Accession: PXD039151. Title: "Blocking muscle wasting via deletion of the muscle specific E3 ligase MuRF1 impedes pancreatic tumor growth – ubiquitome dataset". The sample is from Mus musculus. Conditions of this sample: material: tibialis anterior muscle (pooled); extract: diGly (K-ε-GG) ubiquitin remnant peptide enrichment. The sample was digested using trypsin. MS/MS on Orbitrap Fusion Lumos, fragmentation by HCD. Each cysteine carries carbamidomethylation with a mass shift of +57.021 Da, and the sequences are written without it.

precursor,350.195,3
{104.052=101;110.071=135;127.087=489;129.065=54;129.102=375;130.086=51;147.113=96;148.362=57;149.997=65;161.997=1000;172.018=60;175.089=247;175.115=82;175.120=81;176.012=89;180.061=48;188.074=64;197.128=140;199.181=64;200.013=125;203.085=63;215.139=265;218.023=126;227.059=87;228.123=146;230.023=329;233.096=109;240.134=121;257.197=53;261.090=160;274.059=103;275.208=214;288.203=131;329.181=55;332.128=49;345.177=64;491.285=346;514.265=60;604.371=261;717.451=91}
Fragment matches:
104.052	immonium M
129.102	y1-H2O
130.086	y1-NH3
147.113	y1
175.089	a2
203.085	b2
257.197	y2-H2O
275.208	y2
332.128	b3
345.177	int(SEK)
491.285	y4
604.371	y5
717.451	y6
Assignment: AMEIISEKK
Est. probability: 99%
PTMs: none | Monoisotopic mass: 1047.5634 Da | Share of listed intensity explained: 32% | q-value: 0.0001 | Protein's organism: Mus musculus | Measured neutral mass: 1047.563 Da | Residues the ladder does not order: A1-M2, S6-E7